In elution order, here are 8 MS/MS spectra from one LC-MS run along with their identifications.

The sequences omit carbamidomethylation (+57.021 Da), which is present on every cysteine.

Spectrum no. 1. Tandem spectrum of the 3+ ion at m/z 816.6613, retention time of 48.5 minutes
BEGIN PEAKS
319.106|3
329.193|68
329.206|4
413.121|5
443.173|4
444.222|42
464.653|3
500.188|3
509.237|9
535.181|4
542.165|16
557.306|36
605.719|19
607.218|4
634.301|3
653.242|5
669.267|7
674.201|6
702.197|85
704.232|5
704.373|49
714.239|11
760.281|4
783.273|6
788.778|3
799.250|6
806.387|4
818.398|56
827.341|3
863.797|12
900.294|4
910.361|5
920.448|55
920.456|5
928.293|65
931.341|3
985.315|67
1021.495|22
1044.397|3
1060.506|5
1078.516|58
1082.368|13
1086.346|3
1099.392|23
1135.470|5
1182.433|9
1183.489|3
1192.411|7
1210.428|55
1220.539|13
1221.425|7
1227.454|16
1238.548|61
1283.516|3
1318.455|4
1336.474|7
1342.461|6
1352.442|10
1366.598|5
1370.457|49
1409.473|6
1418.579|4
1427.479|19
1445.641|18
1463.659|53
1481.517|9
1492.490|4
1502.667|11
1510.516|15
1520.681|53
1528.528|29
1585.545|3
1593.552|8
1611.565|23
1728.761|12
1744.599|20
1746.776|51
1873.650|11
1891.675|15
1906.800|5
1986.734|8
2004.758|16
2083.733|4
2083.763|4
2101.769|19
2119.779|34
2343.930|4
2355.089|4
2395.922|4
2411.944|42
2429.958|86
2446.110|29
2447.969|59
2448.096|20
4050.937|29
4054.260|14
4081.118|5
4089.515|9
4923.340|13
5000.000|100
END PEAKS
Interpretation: DCHECPEGPQCGTTDFLDPGR
Confidence: confident
Fragment matches: 702.197 -> b5, 329.193 -> y3, 985.315 -> b8, 928.293 -> b7, 1238.548 -> y11, 2447.969 -> parent, 1078.516 -> y10, 1210.428 -> b10, 920.448 -> y8, 1463.659 -> y13, 1520.681 -> y14, 1746.776 -> y16, 1370.457 -> b11, 704.373 -> y6, 444.222 -> y4, 557.306 -> y5, 2119.779 -> b18, 1528.528 -> b13, 1611.565 -> b14-H2O, 1021.495 -> y9, 1744.599 -> b15, 2101.769 -> b18-H2O, 605.719 -> b10^2+, 1427.479 -> b12, 1445.641 -> y13-H2O, 542.165 -> b4, 2004.758 -> b17, 1510.516 -> b13-H2O, 1891.675 -> b16, 1082.368 -> b9, 1220.539 -> y11-H2O, 863.797 -> b15-H2O^2+, 1728.761 -> y16-H2O, 1873.650 -> b16-H2O, 1502.667 -> y14-H2O, 714.239 -> b12^2+, 1352.442 -> b11-H2O, 509.237 -> int. PEGPQ, 1182.433 -> a10, 1986.734 -> b17-H2O, 1192.411 -> b10-H2O, 669.267 -> int. PEGPQC, 799.250 -> b6, 674.201 -> a5, 1342.461 -> a11, 1409.473 -> b12-H2O, 1060.506 -> y10-H2O, 1366.598 -> y12, 1906.800 -> y17, 413.121 -> b3, 443.173 -> int. GPQC, 900.294 -> a7, 319.106 -> int. CGT, 464.653 -> b7^2+

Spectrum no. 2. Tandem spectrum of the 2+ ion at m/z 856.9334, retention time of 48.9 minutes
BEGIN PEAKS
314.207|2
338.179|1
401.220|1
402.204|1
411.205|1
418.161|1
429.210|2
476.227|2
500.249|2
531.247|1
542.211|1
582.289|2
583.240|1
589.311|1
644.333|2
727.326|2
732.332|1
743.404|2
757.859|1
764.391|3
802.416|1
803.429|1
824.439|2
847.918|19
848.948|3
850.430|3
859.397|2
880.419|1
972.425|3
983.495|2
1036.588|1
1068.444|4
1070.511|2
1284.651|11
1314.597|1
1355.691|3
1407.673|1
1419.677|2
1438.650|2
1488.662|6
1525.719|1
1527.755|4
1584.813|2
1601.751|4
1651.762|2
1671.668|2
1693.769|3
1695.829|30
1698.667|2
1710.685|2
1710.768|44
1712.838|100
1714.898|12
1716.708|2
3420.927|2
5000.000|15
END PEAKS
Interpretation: QGTAAPTHFNVIWDR
Confidence: fairly confident
Fragment matches: 847.918 -> parent-H2O^2+, 1284.651 -> y10, 764.391 -> y13^2+, 1355.691 -> y11, 429.210 -> b5, 476.227 -> y3, 589.311 -> y4, 802.416 -> y6

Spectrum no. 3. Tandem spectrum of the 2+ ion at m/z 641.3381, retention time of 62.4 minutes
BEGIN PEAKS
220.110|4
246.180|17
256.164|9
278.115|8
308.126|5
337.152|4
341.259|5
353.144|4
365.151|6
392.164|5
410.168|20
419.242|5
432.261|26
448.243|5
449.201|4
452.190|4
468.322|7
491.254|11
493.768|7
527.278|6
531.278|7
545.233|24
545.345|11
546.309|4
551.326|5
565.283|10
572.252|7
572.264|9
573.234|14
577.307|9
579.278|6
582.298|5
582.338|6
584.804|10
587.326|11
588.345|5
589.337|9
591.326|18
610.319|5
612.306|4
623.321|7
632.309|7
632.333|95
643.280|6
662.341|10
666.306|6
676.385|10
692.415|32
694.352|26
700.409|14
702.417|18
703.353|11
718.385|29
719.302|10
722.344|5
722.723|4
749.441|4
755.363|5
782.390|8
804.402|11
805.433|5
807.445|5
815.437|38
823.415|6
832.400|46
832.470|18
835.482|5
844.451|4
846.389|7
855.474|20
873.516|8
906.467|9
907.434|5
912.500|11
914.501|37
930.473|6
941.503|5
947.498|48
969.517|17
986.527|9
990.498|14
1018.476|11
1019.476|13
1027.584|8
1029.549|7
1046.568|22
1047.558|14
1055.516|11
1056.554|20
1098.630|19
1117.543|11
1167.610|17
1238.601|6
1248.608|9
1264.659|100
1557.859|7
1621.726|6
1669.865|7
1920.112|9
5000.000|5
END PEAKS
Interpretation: QPSGGYFLWVK
Confidence: confident
Fragment matches: 632.333 -> parent-H2O^2+, 832.400 -> b8-H2O, 692.415 -> y5, 432.261 -> y3, 410.168 -> b5-NH3, 855.474 -> y6, 1056.554 -> y9, 969.517 -> y8, 246.180 -> y2, 573.234 -> b6-NH3, 1019.476 -> b9-H2O M+1, 1018.476 -> b9-H2O, 545.345 -> y4, 1117.543 -> b10-H2O, 912.500 -> y7, 577.307 -> y10^2+, 278.115 -> int. GGY, 572.252 -> b6-H2O, 448.243 -> y7-NH3^2+, 546.309 -> int. FLWV, 353.144 -> b4-NH3

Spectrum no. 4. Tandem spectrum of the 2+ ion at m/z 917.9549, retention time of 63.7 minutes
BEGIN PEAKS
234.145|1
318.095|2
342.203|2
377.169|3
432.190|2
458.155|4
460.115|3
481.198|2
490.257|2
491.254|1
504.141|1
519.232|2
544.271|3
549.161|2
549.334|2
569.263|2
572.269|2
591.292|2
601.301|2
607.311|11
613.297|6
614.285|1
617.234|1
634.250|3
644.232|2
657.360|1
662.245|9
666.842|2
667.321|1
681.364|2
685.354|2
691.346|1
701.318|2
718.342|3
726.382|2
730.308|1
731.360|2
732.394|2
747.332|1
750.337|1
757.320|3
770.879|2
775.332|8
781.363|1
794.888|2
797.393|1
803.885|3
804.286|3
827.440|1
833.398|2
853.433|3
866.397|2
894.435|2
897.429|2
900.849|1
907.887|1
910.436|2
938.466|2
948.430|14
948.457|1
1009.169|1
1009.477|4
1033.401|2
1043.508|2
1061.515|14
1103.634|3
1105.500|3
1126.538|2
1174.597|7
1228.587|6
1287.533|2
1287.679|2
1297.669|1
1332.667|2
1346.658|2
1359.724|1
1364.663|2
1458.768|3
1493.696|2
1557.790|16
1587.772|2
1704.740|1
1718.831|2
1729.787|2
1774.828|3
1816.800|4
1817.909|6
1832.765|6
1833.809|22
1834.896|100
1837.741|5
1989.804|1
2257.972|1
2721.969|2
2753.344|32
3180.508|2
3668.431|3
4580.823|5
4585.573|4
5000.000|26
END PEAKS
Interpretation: DILETHSTSMIPFESK
Confidence: fairly confident
Fragment matches: 1834.896 -> parent, 607.311 -> y5, 1228.587 -> b11, 803.885 -> y14^2+, 897.429 -> b8, 1364.663 -> y12, 938.466 -> y8, 1126.538 -> y10, 794.888 -> y14-H2O^2+, 1493.696 -> y13, 1346.658 -> y12-H2O, 342.203 -> b3, 234.145 -> y2, 691.346 -> b6-H2O

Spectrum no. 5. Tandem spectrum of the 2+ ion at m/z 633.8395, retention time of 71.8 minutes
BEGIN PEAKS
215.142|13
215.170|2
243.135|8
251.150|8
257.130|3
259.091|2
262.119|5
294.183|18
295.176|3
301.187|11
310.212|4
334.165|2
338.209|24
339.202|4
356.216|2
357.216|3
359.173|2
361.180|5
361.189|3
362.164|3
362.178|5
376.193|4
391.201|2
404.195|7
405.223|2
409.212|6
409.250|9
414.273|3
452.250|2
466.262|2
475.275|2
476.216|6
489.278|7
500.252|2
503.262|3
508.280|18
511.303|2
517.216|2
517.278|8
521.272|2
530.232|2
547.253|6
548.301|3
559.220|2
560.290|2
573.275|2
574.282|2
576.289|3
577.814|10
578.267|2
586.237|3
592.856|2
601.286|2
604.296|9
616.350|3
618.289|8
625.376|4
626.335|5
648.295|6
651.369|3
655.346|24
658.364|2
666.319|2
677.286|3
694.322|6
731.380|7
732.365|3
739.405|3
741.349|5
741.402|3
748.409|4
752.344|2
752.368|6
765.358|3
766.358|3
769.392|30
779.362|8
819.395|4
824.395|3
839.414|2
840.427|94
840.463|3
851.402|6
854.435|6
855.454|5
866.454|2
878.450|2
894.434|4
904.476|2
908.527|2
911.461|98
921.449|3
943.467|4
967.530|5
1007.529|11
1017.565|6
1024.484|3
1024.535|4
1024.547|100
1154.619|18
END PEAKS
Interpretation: EILAANFVDFK
Confidence: confident
Fragment matches: 1024.547 -> y9, 911.461 -> y8, 840.427 -> y7, 769.392 -> y6, 655.346 -> y5, 338.209 -> b3-H2O, 508.280 -> y4, 294.183 -> y2, 215.142 -> a2, 1007.529 -> y9-NH3, 409.250 -> b4-H2O, 243.135 -> b2, 404.195 -> int. AANF, 476.216 -> int. NFVD, 409.212 -> y3, 752.368 -> y6-NH3, 262.119 -> int. NF, 376.193 -> y6-H2O^2+, 894.434 -> y8-NH3, 361.189 -> int. NFV, 840.463 -> b8-H2O, 741.402 -> b7-H2O, 356.216 -> b3, 391.201 -> y3-H2O
Likely interfering peptide: IHLFDIDIPGK, 2+, precursor 634.36. Ions: 251.150 -> b2, 301.187 -> y3, 414.273 -> y4, 511.303 -> b4, 626.335 -> b5, 904.476 -> y8, 967.530 -> b8, 1017.565 -> y9, 1154.619 -> y10

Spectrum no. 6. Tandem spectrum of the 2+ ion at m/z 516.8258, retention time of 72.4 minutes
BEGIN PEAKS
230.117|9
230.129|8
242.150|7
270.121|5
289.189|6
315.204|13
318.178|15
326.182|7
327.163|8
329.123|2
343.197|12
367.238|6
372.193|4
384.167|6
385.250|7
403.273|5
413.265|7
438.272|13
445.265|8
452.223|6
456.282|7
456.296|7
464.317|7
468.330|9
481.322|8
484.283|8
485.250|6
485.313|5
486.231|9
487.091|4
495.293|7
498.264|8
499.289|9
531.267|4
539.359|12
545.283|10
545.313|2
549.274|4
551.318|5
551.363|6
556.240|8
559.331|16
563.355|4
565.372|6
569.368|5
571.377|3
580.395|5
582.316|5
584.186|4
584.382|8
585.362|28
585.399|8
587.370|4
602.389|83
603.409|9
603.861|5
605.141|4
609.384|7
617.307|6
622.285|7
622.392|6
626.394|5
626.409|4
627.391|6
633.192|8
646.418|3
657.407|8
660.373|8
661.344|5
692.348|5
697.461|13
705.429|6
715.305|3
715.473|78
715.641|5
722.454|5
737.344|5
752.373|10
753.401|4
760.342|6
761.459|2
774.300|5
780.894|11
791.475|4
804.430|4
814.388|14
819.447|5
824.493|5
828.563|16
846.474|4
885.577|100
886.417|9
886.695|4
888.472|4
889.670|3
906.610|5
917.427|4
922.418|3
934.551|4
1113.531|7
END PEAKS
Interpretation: FGLIQTLLK
Confidence: fairly confident
Fragment matches: 885.577 -> y8, 602.389 -> y5, 715.473 -> y6, 585.362 -> y5-NH3, 559.331 -> b5, 828.563 -> y7, 318.178 -> b3, 697.461 -> y6-H2O, 343.197 -> int. IQT, 660.373 -> b6, 584.382 -> y5-H2O, 456.282 -> int. LIQT

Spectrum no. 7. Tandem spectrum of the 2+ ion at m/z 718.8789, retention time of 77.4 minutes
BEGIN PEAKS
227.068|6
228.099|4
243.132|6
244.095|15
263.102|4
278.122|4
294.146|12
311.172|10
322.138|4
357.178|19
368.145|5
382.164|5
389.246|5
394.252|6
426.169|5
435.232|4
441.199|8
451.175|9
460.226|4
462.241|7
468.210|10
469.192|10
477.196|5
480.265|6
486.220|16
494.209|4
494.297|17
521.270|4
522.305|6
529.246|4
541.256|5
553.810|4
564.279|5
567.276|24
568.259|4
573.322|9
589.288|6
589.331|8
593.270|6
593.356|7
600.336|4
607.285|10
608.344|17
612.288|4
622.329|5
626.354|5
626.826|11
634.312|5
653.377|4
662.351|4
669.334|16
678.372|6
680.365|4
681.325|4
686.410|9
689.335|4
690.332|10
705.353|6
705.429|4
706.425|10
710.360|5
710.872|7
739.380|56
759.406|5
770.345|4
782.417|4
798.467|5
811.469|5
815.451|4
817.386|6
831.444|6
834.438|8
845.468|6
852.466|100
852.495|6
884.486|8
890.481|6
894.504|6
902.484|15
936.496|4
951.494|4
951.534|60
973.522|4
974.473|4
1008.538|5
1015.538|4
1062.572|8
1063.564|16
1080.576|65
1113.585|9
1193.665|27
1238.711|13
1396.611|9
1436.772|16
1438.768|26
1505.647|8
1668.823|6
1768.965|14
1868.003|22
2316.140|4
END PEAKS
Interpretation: ENIEVLMNTFVK
Confidence: confident
Fragment matches: 852.466 -> y7, 1080.576 -> y9, 951.534 -> y8, 739.380 -> y6, 1193.665 -> y10, 567.276 -> b5-H2O, 357.178 -> b3, 494.297 -> y4, 608.344 -> y5, 486.220 -> b4, 244.095 -> b2, 468.210 -> b4-H2O, 469.192 -> b4-NH3, 1062.572 -> y9-H2O, 227.068 -> b2-NH3, 710.360 -> parent-NH3^2+, 460.226 -> int. LMNT, 568.259 -> b5-NH3, 494.209 -> int. MNTF, 680.365 -> b6-H2O

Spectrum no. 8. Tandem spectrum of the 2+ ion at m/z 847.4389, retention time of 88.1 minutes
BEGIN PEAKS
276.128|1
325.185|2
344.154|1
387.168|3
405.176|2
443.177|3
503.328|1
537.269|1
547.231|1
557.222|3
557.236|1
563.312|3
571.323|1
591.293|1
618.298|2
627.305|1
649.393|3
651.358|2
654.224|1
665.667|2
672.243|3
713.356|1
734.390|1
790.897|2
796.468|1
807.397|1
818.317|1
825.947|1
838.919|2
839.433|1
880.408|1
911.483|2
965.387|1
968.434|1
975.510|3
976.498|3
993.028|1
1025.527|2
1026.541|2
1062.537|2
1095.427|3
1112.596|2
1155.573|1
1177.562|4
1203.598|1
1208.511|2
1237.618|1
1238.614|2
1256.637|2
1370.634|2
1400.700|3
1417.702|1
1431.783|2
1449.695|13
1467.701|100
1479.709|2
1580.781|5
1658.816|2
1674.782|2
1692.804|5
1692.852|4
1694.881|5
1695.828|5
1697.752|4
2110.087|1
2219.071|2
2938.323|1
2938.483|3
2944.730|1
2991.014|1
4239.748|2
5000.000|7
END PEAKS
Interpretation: LLPDTENDFFELLK
Confidence: confident
Fragment matches: 1467.701 -> y12, 1449.695 -> y12-H2O, 1580.781 -> y13, 443.177 -> int. PDTE, 672.243 -> int. PDTEND, 557.222 -> int. PDTEN, 649.393 -> y5, 911.483 -> y7, 790.897 -> y13^2+, 1025.527 -> y8, 1238.614 -> y10-NH3, 1370.634 -> y11, 838.919 -> parent-NH3^2+, 537.269 -> int. FFEL, 796.468 -> y6, 880.408 -> b8-H2O, 1237.618 -> y10-H2O

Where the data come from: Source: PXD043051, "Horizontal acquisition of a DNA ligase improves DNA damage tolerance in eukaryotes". Species sampled: Adineta vaga. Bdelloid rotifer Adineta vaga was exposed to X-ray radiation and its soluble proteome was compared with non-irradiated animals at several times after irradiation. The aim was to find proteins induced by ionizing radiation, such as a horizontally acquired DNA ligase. Experimental condition: material: whole animal soluble protein extract. Peptides were produced with trypsin as the protease. The spectra were recorded on timsTOF Pro.